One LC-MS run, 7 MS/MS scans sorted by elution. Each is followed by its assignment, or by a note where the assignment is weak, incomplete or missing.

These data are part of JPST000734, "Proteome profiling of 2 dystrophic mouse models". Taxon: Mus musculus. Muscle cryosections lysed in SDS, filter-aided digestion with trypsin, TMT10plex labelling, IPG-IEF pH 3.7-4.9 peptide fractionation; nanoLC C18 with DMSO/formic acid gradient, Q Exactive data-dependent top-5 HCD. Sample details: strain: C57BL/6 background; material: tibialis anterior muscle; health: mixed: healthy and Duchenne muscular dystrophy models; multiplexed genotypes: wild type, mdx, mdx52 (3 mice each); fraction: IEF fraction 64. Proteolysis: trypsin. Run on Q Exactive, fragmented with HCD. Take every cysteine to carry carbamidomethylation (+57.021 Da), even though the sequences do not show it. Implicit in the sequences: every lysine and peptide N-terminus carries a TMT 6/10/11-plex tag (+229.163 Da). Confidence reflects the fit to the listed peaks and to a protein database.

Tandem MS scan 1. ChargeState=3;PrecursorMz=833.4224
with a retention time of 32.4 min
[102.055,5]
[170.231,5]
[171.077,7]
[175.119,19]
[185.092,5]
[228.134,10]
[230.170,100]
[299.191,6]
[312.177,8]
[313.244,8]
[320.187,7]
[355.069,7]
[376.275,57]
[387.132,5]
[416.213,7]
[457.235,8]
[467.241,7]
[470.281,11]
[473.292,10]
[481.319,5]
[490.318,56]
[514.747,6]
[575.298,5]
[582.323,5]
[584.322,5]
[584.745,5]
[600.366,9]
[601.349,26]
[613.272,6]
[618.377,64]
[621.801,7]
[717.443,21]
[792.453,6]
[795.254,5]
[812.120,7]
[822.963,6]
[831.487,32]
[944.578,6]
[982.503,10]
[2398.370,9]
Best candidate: not identified

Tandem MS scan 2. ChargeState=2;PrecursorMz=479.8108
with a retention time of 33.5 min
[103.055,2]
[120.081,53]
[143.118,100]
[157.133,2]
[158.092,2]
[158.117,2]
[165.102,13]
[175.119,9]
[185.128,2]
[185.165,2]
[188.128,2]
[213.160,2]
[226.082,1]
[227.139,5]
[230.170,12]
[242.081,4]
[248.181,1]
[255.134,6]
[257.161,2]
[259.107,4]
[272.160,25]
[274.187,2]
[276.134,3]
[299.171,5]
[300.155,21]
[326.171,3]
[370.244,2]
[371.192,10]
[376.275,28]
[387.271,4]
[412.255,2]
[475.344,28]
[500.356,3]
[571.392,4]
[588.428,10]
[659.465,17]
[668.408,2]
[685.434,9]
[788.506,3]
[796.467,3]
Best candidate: unassigned

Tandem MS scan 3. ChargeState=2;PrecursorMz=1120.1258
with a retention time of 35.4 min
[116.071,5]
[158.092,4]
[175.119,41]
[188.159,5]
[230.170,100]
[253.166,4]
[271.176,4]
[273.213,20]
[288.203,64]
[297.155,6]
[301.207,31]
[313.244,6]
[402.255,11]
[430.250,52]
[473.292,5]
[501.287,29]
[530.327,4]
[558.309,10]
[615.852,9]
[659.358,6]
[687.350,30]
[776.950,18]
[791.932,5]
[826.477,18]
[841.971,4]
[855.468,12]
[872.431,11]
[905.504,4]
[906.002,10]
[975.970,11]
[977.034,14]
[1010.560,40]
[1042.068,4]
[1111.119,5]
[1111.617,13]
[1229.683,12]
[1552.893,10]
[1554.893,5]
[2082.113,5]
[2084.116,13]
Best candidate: AEAGEGQKPSPAQLELR [firm]
Modifications: only the fixed ones
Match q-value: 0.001
Assignments:
y_1-NH3	158.092
y_1	175.119
tag ion	230.170
y_2-NH3	271.176
a_1	273.213
y_2	288.203
internal PAQ	297.155
b_1	301.207
a_2	402.255
b_2	430.250
a_3	473.292
b_3	501.287
y_4	530.327
b_4	558.309
a_5	659.358
b_5	687.350
y_12++	776.950
y_7	826.477
b_13++	855.468
b_7	872.431
y_15++	905.504
y_9	1010.560
precursor-H2O++	1111.119
precursor-NH3++	1111.617
b_8	1229.683
y_12	1552.893

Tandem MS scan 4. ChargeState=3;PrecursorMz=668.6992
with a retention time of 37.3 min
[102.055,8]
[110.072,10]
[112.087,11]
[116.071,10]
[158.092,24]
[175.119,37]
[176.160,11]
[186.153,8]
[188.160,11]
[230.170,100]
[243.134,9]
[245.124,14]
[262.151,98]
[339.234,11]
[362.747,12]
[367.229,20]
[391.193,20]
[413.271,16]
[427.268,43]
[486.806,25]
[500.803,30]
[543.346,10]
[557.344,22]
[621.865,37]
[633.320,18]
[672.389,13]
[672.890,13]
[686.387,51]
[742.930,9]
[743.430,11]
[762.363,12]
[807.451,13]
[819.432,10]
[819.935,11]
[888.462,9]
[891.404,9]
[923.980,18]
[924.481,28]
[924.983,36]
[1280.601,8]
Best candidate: HKEFLEELEESR [firm]
Modifications: only the fixed ones
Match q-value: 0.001
Assignments:
immonium E	102.055
immonium H	110.072
immonium R-NH3	112.087
y_1-NH3	158.092
y_1	175.119
tag ion	230.170
internal LE	243.134
y_2-NH3	245.124
y_2	262.151
a_1	339.234
b_2++	362.747
b_1	367.229
y_3	391.193
b_3++	427.268
b_4++	500.803
b_5++	557.344
b_6++	621.865
y_5	633.320
b_7++	686.387
b_8++	742.930
b_8++ M+1	743.430
y_6	762.363
b_9++	807.451
y_11++	819.432
y_11++ M+1	819.935
y_7	891.404
y_10	1280.601

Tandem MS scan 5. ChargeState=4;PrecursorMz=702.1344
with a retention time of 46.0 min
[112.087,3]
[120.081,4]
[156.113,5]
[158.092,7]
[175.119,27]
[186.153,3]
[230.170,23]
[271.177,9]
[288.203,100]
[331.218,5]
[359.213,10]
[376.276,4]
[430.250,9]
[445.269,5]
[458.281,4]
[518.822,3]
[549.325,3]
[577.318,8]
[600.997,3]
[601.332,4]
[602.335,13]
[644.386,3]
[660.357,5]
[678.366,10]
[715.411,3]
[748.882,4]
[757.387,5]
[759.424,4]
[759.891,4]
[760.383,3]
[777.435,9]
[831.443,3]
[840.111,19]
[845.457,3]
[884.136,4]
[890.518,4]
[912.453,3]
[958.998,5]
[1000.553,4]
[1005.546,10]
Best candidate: EAFTVIDQNRDGIIDKEDLR [firm]
Modifications: only the fixed ones
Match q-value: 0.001
Assignments:
immonium R-NH3	112.087
immonium F	120.081
y_1-NH3	158.092
y_1	175.119
tag ion	230.170
y_2-NH3	271.177
y_2	288.203
a_1	331.218
b_1	359.213
b_2	430.250
y_5++	445.269
a_3	549.325
b_3	577.318
y_13+++	600.997
y_13+++ M+1	601.332
internal DKE	602.335
b_4-H2O	660.357
b_4	678.366
b_5-H2O	759.424
b_11++	759.891
b_5	777.435
b_18+++	840.111
b_6	890.518
b_15++	958.998
b_7	1005.546

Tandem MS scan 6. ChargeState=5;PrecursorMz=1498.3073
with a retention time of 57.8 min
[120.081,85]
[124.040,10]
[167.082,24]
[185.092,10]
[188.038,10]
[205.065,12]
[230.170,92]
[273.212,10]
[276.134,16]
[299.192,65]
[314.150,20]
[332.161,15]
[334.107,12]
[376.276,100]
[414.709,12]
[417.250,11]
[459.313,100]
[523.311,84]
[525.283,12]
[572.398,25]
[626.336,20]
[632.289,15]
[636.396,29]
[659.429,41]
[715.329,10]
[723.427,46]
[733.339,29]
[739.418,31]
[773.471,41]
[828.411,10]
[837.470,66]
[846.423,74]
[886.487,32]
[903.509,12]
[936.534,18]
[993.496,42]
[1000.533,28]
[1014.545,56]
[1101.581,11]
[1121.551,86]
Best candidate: no peptide assigned

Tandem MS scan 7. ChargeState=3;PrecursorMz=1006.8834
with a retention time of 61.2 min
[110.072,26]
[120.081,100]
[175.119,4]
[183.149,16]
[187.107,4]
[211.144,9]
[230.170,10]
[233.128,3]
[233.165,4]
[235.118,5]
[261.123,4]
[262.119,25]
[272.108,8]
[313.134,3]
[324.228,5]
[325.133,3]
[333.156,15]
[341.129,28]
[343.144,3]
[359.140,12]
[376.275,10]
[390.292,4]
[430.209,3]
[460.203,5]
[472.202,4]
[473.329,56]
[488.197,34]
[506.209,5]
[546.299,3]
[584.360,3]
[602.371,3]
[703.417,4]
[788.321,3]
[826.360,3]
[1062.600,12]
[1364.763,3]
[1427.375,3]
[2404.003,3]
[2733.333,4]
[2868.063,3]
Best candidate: no peptide assigned